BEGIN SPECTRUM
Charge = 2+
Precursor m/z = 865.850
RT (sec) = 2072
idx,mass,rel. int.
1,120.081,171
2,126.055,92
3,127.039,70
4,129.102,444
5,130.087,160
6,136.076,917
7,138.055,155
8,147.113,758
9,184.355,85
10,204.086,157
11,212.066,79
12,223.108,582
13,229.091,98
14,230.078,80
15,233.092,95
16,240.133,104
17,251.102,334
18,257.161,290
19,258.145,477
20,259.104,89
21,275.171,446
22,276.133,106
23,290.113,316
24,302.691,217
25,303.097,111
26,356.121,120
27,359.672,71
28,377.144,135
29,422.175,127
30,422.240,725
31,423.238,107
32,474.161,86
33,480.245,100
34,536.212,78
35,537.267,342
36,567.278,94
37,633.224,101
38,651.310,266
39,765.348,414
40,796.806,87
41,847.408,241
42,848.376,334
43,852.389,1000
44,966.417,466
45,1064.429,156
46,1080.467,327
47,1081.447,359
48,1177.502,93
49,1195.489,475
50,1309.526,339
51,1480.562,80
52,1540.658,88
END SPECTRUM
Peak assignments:
m/z 147.113: y1 +K
m/z 275.171: y2 +Q
m/z 422.240: y3 +F
m/z 537.267: y4 +D
m/z 651.310: y5 +N
m/z 765.348: y6 +N
m/z 852.389: y7 +S
m/z 966.417: y8 +N
m/z 1081.447: y9 +N[Deamidated]
m/z 1195.489: y10 +N
m/z 1309.526: y11 +N
m/z 251.102: b2 +YS
m/z 422.175: b4 +GN
m/z 536.212: b5 +N
m/z 129.102: y1-H2O
m/z 130.087: y1-NH3
m/z 257.161: y2-H2O
m/z 258.145: y2-NH3
m/z 1064.429: y9-NH3
m/z 1177.502: y10-H2O
m/z 233.092: b2-H2O
m/z 290.113: b3-H2O
m/z 633.224: b6-NH3
m/z 223.108: a2
m/z 229.091: int NN
m/z 230.078: int NN[Deamidated]
m/z 259.104: int SGN
m/z 276.133: int FQ
m/z 377.144: int NDF
m/z 120.081: imm F
m/z 136.076: imm Y
Candidate sequences:
- YSGNNNN[Deamidated]NSNNDFQK [0.75]
- YSGNNN[Deamidated]NNSNNDFQK [0.15]
- YSGNNNNN[Deamidated]SNNDFQK [0.10]
Same sequence; the site is what is uncertain.

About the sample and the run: The sample was taken from Homo sapiens. Conditions of this sample: strain: OVISE; material: cultured cells; genotype: ARID1A mutant with tet-inducible wild-type ARID1A; treatment: doxycycline (ARID1A induction); dose: 1 µg/ml; time: 96 h; medium: RPMI 1640 with 10% fetal calf serum. The data were collected using HCD fragmentation.